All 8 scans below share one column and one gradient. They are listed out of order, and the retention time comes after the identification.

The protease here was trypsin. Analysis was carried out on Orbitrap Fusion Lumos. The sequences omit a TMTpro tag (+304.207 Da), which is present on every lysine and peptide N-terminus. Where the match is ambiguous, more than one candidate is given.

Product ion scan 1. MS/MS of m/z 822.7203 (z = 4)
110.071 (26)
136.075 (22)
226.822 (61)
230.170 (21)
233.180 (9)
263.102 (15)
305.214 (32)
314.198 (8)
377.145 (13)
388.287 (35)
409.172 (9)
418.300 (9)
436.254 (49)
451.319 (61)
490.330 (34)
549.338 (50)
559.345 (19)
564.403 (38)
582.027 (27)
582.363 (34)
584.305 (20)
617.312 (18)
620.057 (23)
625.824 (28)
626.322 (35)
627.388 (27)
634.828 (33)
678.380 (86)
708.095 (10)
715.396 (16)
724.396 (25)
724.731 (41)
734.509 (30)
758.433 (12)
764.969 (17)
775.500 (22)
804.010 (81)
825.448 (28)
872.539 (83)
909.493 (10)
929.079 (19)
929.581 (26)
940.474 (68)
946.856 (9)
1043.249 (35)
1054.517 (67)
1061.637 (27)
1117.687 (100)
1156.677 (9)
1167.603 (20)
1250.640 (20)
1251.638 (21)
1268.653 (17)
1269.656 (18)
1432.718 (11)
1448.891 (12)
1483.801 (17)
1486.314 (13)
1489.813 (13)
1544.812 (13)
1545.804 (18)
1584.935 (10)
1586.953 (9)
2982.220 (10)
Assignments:
110.07 → immonium H
136.08 → immonium Y
263.10 → int FD
305.21 → cleaved tag
377.15 → int FDN
436.25 → b1
451.32 → y1
490.33 → int GK
549.34 → b2
559.35 → y8++
564.40 → y2
582.03 → y11+++
582.36 → y11+++ isotope
627.39 → int HGK
678.38 → b3
724.40 → b13+++
724.73 → b13+++ isotope
734.51 → y4
775.50 → y9++
804.01 → y10++
825.45 → b4
872.54 → y11++
929.08 → y12++
929.58 → y12++ isotope
940.47 → b5
1054.52 → b6
1117.69 → y8
1167.60 → b7
1250.64 → b8-H2O
1251.64 → b8-H2O isotope
1268.65 → b8
1269.66 → b8 isotope
Best match: MIEFDNLTYLHGKPQGTGLLK, 99%
RT: 82.6 min

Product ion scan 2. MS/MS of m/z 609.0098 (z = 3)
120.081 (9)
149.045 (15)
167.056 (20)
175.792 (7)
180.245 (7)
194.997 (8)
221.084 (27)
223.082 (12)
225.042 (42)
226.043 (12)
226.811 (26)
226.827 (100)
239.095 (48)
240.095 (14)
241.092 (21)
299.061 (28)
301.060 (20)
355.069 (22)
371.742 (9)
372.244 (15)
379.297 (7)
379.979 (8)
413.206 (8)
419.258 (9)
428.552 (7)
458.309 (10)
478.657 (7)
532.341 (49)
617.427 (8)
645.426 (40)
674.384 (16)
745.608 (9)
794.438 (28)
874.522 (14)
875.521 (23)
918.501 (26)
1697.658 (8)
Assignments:
120.08 → immonium F
419.26 → b1
458.31 → y4
532.34 → b2
674.38 → y6
794.44 → b4
918.50 → y8
Best match: NIFDLPFSEGLIR, 99%
RT: 92.3 min

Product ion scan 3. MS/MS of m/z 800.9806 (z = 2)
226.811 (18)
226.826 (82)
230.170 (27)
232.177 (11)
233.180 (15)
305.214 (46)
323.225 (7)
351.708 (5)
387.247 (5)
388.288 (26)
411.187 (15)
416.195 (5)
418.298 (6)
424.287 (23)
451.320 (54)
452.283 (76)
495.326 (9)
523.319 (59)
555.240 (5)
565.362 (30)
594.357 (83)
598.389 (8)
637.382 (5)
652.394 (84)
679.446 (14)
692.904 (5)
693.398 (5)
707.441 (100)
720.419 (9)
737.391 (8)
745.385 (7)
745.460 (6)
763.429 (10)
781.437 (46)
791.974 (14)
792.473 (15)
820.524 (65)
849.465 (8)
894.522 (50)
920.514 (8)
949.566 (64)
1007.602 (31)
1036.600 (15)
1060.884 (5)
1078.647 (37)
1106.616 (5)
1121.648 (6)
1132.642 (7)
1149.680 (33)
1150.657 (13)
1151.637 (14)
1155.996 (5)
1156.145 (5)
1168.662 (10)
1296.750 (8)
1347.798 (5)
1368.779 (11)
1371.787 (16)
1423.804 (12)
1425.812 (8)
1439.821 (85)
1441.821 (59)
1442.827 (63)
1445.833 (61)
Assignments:
305.21 → cleaved tag
424.29 → a1
451.32 → y1
452.28 → b1
495.33 → a2
523.32 → b2
565.36 → y2
594.36 → b3
652.39 → y3
679.45 → a4
707.44 → b4
763.43 → y4-H2O
781.44 → y4
791.97 → prec-H2O++
792.47 → prec-NH3++
820.52 → b5
894.52 → y5
949.57 → b6
1007.60 → y6
1036.60 → b7
1078.65 → y7
1149.68 → y8
Best match: FAALLESNK, 99%
RT: 80.7 min

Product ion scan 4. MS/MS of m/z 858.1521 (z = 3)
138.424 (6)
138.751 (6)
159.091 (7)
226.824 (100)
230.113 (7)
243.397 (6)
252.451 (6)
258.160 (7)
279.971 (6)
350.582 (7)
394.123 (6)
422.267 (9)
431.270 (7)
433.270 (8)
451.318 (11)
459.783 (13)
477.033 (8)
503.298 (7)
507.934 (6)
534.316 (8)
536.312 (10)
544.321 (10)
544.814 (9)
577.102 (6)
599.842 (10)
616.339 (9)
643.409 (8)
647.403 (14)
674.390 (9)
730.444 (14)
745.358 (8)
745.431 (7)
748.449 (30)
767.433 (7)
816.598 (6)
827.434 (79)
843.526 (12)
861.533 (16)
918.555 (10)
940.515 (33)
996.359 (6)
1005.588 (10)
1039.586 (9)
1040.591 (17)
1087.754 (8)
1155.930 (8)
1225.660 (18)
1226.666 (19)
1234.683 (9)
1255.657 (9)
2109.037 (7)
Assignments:
159.09 → immonium W
230.11 → int TQ
433.27 → b1
534.32 → b2
616.34 → y6
647.40 → b3
730.44 → b4-H2O
748.45 → b4
827.43 → y8
843.53 → b5-H2O
861.53 → b5
918.56 → b6
940.52 → y9
1005.59 → b7
1039.59 → y10
1225.66 → y11
1226.67 → y11 isotope
1234.68 → b9
Best match: QTLTIGSTQIWVLPNPSGLSR, 99%
RT: 87.4 min

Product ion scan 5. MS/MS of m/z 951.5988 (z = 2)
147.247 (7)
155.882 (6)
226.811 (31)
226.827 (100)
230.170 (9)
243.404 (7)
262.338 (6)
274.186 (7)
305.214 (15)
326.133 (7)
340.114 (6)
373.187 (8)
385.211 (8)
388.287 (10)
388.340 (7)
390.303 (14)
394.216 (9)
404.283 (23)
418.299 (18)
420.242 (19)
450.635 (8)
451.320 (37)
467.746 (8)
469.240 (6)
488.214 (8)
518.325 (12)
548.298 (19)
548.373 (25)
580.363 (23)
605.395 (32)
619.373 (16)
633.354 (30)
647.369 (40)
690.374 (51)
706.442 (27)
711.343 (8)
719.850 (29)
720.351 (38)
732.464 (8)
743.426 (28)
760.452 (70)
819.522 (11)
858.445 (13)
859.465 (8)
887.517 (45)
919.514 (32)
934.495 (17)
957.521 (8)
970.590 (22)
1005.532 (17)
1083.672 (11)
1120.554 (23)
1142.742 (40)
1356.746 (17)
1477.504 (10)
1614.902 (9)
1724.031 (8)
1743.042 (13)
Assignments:
305.21 → cleaved tag
420.24 → b1
451.32 → y1
548.30 → b2
548.37 → y2
605.40 → y3
619.37 → a3
647.37 → b3
706.44 → y4
743.43 → b4-NH3
760.45 → b4
819.52 → y5
970.59 → b6
1083.67 → b7
1142.74 → y8
Best match: DQVLPLILTGPK, 99%
RT: 86.7 min

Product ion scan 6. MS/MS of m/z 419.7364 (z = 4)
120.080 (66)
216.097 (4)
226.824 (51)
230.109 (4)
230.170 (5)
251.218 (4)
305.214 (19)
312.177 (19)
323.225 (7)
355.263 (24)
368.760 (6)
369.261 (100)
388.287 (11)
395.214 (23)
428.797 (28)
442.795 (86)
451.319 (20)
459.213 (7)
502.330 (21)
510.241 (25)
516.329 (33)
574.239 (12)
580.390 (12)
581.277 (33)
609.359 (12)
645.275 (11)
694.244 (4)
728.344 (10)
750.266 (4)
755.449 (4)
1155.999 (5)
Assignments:
120.08 → immonium F
230.11 → y3++
305.21 → cleaved tag
312.18 → y2
369.26 → b1++
395.21 → y3-CH4SO
442.80 → b2++
459.21 → y3
510.24 → y4-CH4SO
516.33 → b3++
574.24 → y4
581.28 → y5-CH4SO
609.36 → b5++
645.28 → y5
728.34 → y6-CH4SO
Best match: KFFADM(+15.99)HR, 99%
RT: 48.3 min

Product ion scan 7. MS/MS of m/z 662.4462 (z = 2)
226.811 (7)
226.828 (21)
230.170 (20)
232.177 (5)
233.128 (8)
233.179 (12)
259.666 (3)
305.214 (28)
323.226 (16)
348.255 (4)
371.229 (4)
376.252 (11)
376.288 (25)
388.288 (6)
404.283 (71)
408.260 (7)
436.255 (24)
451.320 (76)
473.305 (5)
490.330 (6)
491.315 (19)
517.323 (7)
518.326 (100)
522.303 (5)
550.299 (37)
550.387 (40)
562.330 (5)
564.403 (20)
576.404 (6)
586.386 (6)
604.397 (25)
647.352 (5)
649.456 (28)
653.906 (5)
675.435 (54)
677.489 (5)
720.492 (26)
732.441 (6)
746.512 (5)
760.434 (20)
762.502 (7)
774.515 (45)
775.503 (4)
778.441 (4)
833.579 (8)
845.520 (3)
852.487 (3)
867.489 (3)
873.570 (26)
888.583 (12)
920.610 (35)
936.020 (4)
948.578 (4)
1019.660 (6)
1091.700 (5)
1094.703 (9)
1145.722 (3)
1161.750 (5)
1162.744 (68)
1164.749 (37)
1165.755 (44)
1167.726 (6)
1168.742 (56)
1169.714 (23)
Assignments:
305.21 → cleaved tag
371.23 → int SLAV
376.29 → a1
404.28 → b1
451.32 → y1
473.31 → b2-H2O
491.32 → b2
550.39 → y2
576.40 → a3
586.39 → b3-H2O
604.40 → b3
649.46 → y3
675.44 → b4
720.49 → y4
833.58 → y5
873.57 → b6
920.61 → y6
Best match: VSLAVVK, 99%
RT: 68.4 min

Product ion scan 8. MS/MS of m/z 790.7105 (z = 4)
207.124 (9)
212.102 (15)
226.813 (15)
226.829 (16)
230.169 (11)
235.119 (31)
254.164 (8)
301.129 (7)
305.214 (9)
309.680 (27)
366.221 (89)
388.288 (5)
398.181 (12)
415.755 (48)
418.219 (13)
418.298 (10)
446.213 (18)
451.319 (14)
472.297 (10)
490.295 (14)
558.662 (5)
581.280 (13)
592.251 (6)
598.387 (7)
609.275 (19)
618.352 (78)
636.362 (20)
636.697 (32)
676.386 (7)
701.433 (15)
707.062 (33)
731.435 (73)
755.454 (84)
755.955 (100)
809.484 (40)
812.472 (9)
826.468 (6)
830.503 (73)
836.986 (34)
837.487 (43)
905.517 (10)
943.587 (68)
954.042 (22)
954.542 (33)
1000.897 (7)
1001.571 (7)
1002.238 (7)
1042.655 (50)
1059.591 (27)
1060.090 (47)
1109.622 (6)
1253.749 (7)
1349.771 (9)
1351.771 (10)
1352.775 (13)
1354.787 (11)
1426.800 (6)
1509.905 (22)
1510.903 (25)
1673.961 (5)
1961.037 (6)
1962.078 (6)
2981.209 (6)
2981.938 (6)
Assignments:
207.12 → int PH-CO
212.10 → int PN
235.12 → int PH
301.13 → int HY
305.21 → cleaved tag
398.18 → int PHY
446.21 → int PNPH
451.32 → y1
490.30 → b2
598.39 → y2
609.28 → int PNPHY
618.35 → b3
636.36 → y11+++
636.70 → y11+++ isotope
731.44 → b4
755.45 → y8++
755.96 → y8++ isotope
809.48 → y4
830.50 → b5
836.99 → y9++
837.49 → y9++ isotope
905.52 → y10++
943.59 → b6
954.04 → y11++
954.54 → y11++ isotope
1042.66 → b7
1059.59 → y13++
1060.09 → y13++ isotope
1253.75 → b9
1509.91 → y8
1510.90 → y8 isotope
Best match: GQQLVLVPNPHYPGNKPNFK, 99%
RT: 68.4 min